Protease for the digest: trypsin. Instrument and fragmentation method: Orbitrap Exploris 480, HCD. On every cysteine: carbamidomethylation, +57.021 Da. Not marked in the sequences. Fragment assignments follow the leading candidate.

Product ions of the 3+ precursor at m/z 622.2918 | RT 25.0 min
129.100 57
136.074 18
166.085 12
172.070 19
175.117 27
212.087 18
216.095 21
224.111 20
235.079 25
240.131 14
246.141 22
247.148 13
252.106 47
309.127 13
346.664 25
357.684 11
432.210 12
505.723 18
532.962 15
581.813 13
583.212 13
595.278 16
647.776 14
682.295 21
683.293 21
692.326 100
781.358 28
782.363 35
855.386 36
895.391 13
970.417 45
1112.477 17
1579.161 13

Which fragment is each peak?
y1 (175.117), y3 (432.210), y4 (595.278), y5 (692.326), y5++ (346.664), y6 (855.386), y7 (970.417), b2 (252.106), b3 (309.127), b9++ (505.723), b2-NH3 (235.079), a2 (224.111), immonium Y (136.074)

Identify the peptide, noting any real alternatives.
NHGIDTEKDYPYQER - highly likely

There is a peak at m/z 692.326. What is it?
The peak at m/z 692.326 comes from y5, that is, the last 5 residues (PYQER), charge 1+.